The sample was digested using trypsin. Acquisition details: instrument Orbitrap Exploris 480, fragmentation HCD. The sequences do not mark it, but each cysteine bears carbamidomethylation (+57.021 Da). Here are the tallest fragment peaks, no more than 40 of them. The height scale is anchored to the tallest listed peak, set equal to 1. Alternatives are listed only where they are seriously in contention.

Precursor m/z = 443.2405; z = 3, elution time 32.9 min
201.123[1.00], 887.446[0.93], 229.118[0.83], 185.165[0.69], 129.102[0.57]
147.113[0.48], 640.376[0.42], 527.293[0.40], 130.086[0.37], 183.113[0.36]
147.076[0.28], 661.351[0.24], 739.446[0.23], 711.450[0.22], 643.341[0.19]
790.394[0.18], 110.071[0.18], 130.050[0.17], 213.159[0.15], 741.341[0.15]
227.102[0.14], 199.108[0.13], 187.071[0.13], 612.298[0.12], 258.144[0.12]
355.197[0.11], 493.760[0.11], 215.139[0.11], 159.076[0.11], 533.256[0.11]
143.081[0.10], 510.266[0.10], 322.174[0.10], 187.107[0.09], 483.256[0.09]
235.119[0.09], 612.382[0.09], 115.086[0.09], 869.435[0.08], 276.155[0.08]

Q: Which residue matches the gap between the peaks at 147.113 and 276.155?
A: The step is 129.042; glutamate (E) has residue mass 129.043 and matches it.

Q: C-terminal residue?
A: Residue: lysine (K).

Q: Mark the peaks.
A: 147.11 y1 +K, 276.16 y2 +E, 533.26 y4 +QE, 661.35 y5 +K, 790.39 y6 +E, 887.45 y7 +P, 493.76 y8++ +V, 213.16 b2 +LV, 129.10 y1-H2O, 130.09 y1-NH3, 258.14 y2-H2O, 643.34 y5-H2O, 322.17 y5-H2O++, 869.44 y7-H2O, 185.17 a2, 355.20 int(PEK), 483.26 int(PEKQ), 612.30 int(PEKQE), 741.34 int(PEKQEE)

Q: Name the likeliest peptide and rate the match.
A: LVEVPEKQEEK
Chance of being right: 0.99

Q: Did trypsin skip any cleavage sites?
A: 1, after K7.

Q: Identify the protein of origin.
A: Cyclic nucleotide-gated channel beta-1 (CNGB1, Q28181), residues 1361 to 1371; number of other genes with the same peptide: 1.

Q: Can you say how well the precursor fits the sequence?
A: The calculated value is m/z 443.2416, and the resulting error is -2.6 ppm.

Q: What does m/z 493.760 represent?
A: The signal at m/z 493.760 is annotated y8++: the last 8 residues (VPEKQEEK), charge 2+.